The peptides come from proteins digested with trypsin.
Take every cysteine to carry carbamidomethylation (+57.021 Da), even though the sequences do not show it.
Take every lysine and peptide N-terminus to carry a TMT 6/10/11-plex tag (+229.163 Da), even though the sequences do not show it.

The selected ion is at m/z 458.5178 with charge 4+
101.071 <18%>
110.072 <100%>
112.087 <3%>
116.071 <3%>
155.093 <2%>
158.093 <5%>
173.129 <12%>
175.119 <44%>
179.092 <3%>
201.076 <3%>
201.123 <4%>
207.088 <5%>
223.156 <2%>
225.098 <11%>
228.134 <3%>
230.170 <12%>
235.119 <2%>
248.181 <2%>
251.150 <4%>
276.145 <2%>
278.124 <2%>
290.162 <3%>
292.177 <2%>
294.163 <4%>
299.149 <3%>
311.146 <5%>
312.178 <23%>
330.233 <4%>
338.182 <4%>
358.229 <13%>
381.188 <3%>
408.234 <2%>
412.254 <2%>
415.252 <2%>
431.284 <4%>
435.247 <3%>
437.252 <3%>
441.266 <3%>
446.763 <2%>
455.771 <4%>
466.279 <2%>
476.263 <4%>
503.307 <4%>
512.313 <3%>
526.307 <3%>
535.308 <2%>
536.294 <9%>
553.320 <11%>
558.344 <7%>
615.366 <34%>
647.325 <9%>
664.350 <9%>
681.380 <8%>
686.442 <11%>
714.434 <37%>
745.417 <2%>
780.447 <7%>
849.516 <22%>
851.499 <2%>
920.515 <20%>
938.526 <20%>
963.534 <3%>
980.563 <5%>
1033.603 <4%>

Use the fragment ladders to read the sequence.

Precursor neutral mass is 1830.042 Da (m/z 458.5178, charge state 4+).

Here is the y series, read from the C-terminus and starting from water plus a proton (19.018):
y1 175.119: +156.101 = R
y2 312.178: +137.059 = H
y4 553.320: +241.142 = a gap consistent with L/I + Q
y5 681.380: +128.060 = Q
y6 780.447: +99.067 = V
y8 980.563: +200.116 = a gap consistent with L/I + S, or T + V
Spacing between the final y ion and MH+: 850.49 = an unresolved gap

b ladder as read from the N-terminus, with a proton (1.007) as the base:
b1 358.229: +357.222 = Q with the terminal +229.16
b3 558.344: +200.115 = a gap consistent with L/I + S, or T + V
b4 615.366: +57.022 = G
b5 714.434: +99.068 = V
b6 851.499: +137.065 = H
b7 938.526: +87.027 = S

Joining the ladders at b 938.526 and y 780.447: 113.08 = L/I

Combined: Q[gap 200.115]GVHSLVQ[gap 241.142]HR. These steps give only the mass of each gap. Read L as L or I.

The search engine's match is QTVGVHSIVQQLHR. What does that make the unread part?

200.115: TV, 200.116 by calculation
241.142: QL, 241.143 by calculation
The whole peptide comes to 1830.043 Da, against 1830.042 measured.

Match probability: 0.99
Ion assignments:
ion	m/z
Imm-Q	101.071
Imm-H	110.072
Imm-R-17	112.087
y_1-17	158.093
internal TV-28	173.129
y_1	175.119
internal TV	201.123
internal HS-18	207.088
internal LH-28	223.156
internal HS	225.098
internal VQ	228.134
tag ion	230.170
internal LH	251.150
y_2	312.178
a_1	330.233
internal HSI	338.182
b_1	358.229
internal GVHS	381.188
y_3-17	408.234
a_2	431.284
internal VHSI	437.252
b_2-18	441.266
b_8^2	526.307
y_4-18	535.308
y_4-17	536.294
y_4	553.320
b_3	558.344
b_4	615.366
y_5-17	664.350
y_5	681.380
a_5	686.442
b_5	714.434
y_6	780.447
b_6	851.499
b_7-18	920.515
b_7	938.526
y_8-17	963.534
y_8	980.563
b_8-18	1033.603